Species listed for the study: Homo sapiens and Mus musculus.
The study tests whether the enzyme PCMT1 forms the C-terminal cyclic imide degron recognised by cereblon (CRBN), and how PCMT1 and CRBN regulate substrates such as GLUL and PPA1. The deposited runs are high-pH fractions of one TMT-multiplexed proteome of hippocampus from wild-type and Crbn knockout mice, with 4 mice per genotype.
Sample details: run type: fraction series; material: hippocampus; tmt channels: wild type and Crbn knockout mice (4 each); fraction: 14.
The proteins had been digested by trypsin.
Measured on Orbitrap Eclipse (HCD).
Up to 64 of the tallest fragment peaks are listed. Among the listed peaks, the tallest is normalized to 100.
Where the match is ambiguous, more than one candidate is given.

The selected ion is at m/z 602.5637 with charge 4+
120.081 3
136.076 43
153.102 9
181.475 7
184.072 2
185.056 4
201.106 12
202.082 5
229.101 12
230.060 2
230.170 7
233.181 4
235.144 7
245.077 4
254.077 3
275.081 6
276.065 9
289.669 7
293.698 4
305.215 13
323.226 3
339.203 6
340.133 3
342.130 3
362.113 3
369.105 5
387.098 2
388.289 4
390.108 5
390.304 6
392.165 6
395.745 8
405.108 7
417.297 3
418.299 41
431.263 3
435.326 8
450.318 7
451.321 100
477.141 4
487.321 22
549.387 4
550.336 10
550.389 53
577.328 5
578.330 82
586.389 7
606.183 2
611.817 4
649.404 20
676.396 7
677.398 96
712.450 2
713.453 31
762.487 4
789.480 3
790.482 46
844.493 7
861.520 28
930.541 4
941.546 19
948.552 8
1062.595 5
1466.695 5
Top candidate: (tmtpro)-LC(cam)VLASNC(cam)DEPMYVK(tmtpro)
ID confidence: very strong, 99%
Calculated mass: 2406.2243 Da; Mass error: +0.6 ppm; Matched intensity: 81%; Bonds covered: 12 of 14; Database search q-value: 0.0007
Annotation: [(451.321, "y1"), (550.389, "y2"), (713.453, "y3"), (844.493, "y4"), (941.546, "y5"), (418.299, "b1"), (578.330, "b2"), (677.398, "b3"), (790.482, "b4"), (861.520, "b5"), (948.552, "b6"), (1062.595, "b7"), (1466.695, "b10"), (930.541, "b6-H2O"), (390.304, "a1"), (550.336, "a2"), (649.404, "a3"), (762.487, "a4"), (184.072, "int(SN-H2O)"), (201.106, "int(PM-CO)"), (202.082, "int(SN)"), (229.101, "int(PM)"), (245.077, "int(DE)"), (275.081, "int(NC(cam))"), (276.065, "int(C(cam)D)"), (342.130, "int(DEP)"), (362.113, "int(SNC(cam))"), (387.098, "int(C(cam)DE-H2O)"), (390.108, "int(NC(cam)D)"), (392.165, "int(PMY)"), (405.108, "int(C(cam)DE)"), (477.141, "int(SNC(cam)D)"), (136.076, "Imm-Y"), (305.215, "cleaved tag")]